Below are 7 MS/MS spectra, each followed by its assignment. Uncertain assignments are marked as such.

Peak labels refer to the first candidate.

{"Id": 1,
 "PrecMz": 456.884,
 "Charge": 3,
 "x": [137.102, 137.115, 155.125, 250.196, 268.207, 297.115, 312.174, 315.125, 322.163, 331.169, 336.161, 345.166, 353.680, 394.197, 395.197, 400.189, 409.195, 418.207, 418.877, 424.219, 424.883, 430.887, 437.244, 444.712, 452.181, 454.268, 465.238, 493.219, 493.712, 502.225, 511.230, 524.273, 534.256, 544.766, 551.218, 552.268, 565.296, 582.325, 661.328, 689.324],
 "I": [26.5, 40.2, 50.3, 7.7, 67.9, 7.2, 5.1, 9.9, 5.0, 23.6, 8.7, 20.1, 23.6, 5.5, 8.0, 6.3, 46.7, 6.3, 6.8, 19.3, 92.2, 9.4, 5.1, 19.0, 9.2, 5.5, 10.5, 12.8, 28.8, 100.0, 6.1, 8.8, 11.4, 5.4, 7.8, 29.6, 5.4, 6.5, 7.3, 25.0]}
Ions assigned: 502.23 is b10-H3PO4++, 268.21 is y2+, 155.13 is y1+, 409.20 is b8-H3PO4++, 137.12 is y1-H2O+, 552.27 is b6-H3PO4+, 689.32 is b7-H3PO4+, 345.17 is b7-H3PO4++, 424.22 is precursor-H3PO4+++, 444.71 is b9-H3PO4++, 465.24 is b5-H3PO4+, 315.13 is int QAD, 452.18 is int HQAD, 395.20 is y7-NH3++, 551.22 is b10++, 250.20 is y2-H2O+, 582.33 is y5+, 454.27 is y4+, 394.20 is b4-H3PO4+, 565.30 is y5-NH3+, 437.24 is y4-NH3+
Peptide matches: {"R[+10.0083]SAS[+79.9663]ASHQADIK[+8.0142]": "45%", "R[+10.0083]SASAS[+79.9663]HQADIK[+8.0142]": "30%", "R[+10.0083]S[+79.9663]ASASHQADIK[+8.0142]": "25%"}
The peaks do not settle the modification site.
Observed mass: 1367.630 Da

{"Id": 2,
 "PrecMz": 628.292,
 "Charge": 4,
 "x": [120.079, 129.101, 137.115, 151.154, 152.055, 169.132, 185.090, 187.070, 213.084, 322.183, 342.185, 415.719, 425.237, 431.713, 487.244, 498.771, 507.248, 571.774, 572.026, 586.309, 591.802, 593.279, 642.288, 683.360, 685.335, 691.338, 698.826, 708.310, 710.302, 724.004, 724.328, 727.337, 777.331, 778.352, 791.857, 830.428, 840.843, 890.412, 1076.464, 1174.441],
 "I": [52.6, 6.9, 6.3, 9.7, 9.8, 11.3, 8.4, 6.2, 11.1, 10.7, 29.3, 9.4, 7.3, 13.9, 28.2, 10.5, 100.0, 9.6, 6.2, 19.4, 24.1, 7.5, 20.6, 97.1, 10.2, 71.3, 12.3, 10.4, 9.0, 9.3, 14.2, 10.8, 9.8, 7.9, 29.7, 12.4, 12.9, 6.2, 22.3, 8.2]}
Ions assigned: no assignments
Peptide matches: unknown
Observed mass: 2509.139 Da

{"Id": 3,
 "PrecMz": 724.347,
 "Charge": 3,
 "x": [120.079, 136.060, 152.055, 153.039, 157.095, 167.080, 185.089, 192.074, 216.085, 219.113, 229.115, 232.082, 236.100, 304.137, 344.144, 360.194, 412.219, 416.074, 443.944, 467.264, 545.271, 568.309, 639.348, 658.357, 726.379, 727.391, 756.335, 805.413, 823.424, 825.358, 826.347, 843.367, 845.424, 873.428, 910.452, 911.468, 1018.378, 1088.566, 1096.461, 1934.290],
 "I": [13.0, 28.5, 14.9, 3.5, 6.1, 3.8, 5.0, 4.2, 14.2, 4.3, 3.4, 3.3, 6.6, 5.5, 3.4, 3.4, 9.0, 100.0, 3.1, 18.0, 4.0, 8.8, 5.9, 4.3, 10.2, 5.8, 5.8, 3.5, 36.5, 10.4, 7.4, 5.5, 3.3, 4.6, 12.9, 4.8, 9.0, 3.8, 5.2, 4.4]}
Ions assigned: 823.42 is y8+, 467.26 is y4+, 120.08 is immonium F, 910.45 is y9+, 825.36 is b7-H2O+, 726.38 is y7+, 412.22 is y8++, 568.31 is y5+, 826.35 is b7-NH3+, 157.10 is int SP-CO, 639.35 is y6+, 727.39 is y7+ M+1, 756.34 is b6+, 304.14 is b3-H3PO4+, 843.37 is b7+, 1096.46 is b10-H2O+, 185.09 is int SP, 911.47 is y9+ M+1, 658.36 is b6-H3PO4+, 545.27 is b5-H3PO4+, 167.08 is b2-H3PO4+, 805.41 is y8-H2O+
Peptide matches: {"S[+79.9663]PHQLLSPSSFSPSATPSQK[+8.0142]": "99%"}
Formula: C85[13C]6H144N23[15N]2O34P
Calculated mass: 2170.0187 Da
Bond coverage: 8 of 19
Observed mass: 2170.019 Da

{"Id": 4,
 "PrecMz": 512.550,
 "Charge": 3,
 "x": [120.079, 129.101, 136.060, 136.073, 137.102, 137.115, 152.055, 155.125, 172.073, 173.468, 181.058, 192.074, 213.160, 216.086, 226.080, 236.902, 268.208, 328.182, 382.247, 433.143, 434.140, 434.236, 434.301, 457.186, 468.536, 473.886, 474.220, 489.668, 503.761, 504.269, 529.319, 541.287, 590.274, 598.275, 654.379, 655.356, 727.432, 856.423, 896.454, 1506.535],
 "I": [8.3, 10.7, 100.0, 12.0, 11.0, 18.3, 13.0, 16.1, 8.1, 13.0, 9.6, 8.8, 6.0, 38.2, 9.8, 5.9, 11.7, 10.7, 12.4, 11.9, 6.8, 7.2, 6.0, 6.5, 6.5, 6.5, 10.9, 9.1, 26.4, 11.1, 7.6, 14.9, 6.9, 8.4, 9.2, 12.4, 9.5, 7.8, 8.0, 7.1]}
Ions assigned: 137.12 is y1-H2O+, 155.13 is y1+, 655.36 is y6-H3PO4+, 382.25 is y3+, 268.21 is y2+, 328.18 is y6-H3PO4++, 226.08 is b2-NH3+, 598.28 is y11-H3PO4++, 120.08 is immonium F, 856.42 is y8-H3PO4+, 529.32 is y4+
Peptide matches: {"QNSDHSNGS[+79.9663]FNLK[+8.0142]": "85%", "QNSDHS[+79.9663]NGSFNLK[+8.0142]": "15%"}
The peaks do not settle the modification site.
Formula: C53[13C]6H91N18[15N]2O26P
Calculated mass: 1534.6293 Da
Bond coverage: 4 of 12
Observed mass: 1534.628 Da

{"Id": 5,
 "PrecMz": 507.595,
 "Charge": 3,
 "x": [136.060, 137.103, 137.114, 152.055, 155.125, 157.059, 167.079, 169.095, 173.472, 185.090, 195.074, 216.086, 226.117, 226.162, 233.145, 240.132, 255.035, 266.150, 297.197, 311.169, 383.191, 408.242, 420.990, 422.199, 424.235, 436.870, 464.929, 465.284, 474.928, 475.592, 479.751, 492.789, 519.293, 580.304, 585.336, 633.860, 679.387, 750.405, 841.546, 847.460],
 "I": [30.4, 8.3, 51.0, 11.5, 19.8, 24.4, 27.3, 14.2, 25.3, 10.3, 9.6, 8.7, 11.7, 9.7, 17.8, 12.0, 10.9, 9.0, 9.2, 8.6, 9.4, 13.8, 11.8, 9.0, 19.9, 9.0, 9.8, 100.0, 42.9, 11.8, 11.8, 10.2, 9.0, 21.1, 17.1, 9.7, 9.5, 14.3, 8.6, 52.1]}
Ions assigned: 465.28 is y5+, 847.46 is y9+, 137.11 is y1-H2O+, 474.93 is precursor-H3PO4+++, 167.08 is int PS-H2O, 157.06 is b2-H3PO4+, 580.30 is y6+, 424.24 is y9++, 155.13 is y1+, 233.15 is y5++, 585.34 is y12++, 750.41 is y8+, 169.10 is int PA, 240.13 is int PAA, 479.75 is b10-H3PO4++, 255.04 is b2+, 185.09 is int PS, 633.86 is y13++, 226.16 is y2+, 679.39 is y7+, 383.19 is int PAVD, 297.20 is y3+, 311.17 is int PAAA
Peptide matches: {"SS[+79.9663]PSVK[+8.0142]PAVDPAAAK[+8.0142]": "70%", "S[+79.9663]SPSVK[+8.0142]PAVDPAAAK[+8.0142]": "25%"}
The peaks do not settle the modification site.
Observed mass: 1519.763 Da

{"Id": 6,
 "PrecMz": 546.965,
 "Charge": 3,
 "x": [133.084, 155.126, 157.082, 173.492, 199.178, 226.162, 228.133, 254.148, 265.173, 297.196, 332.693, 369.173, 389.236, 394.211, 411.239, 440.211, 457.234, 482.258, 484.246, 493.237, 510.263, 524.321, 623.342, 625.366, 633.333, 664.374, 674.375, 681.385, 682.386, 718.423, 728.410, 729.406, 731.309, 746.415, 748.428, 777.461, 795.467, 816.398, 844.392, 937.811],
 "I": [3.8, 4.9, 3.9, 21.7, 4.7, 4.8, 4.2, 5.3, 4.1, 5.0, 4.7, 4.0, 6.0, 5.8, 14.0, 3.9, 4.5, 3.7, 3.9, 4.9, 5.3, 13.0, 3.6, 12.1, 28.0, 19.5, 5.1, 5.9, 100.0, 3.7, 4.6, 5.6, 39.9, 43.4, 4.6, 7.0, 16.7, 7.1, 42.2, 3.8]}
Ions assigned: 682.39 is y7+, 746.42 is b7-H3PO4+, 844.39 is b7+, 731.31 is b6+, 633.33 is b6-H3PO4+, 664.37 is y7-H2O+, 795.47 is y8+, 411.24 is y4+, 524.32 is y5+, 625.37 is y6+, 816.40 is a7+, 777.46 is y8-H2O+, 389.24 is y8-H2O++, 394.21 is y4-NH3+, 254.15 is y5-NH3++, 297.20 is y3+, 155.13 is y1+, 226.16 is y2+, 332.69 is y7-H2O++, 228.13 is int LN, 265.17 is b2+
Peptide matches: {"K[+8.0142]QS[+79.9663]LGELIGTLNAAK[+8.0142]": "99%"}
Formula: C55[13C]12H120N15[15N]4O25P
Calculated mass: 1637.8724 Da
Bond coverage: 10 of 14
Observed mass: 1637.873 Da

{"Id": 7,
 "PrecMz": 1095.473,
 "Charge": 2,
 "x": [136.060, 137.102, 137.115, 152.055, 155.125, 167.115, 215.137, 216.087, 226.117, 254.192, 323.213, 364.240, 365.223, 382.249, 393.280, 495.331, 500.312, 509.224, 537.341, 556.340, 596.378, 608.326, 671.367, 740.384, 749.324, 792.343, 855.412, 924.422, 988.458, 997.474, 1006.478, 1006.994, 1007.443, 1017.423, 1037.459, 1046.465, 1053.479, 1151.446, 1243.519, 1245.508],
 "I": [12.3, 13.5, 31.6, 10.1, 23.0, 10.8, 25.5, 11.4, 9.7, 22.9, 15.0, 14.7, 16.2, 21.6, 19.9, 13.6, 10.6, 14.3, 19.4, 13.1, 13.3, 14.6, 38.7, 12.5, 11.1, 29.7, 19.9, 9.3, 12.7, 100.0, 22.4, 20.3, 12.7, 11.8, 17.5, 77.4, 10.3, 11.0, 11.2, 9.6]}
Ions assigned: 1046.47 is precursor-H3PO4++, 671.37 is b5+, 137.12 is y1-H2O+, 155.13 is y1+, 254.19 is y2+, 382.25 is y3+, 855.41 is b7-H3PO4+, 393.28 is b3+, 365.22 is y3-NH3+, 364.24 is y3-H2O+, 495.33 is y4+, 596.38 is y5+, 556.34 is b4+, 740.38 is b6-H3PO4+, 1151.45 is b9-H3PO4+
Peptide matches: {"R[+10.0083]IIYDS[+79.9663]DS[+79.9663]ESEETLQVK[+8.0142]": "75%", "R[+10.0083]IIYDS[+79.9663]DSES[+79.9663]EETLQVK[+8.0142]": "20%"}
The peaks do not settle the modification site.
Observed mass: 2188.931 Da

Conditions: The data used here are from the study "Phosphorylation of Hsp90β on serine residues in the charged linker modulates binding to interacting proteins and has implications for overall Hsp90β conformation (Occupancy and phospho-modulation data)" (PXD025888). In terms of species, the sample is from Homo sapiens. For these measurements the instrument was Orbitrap Fusion.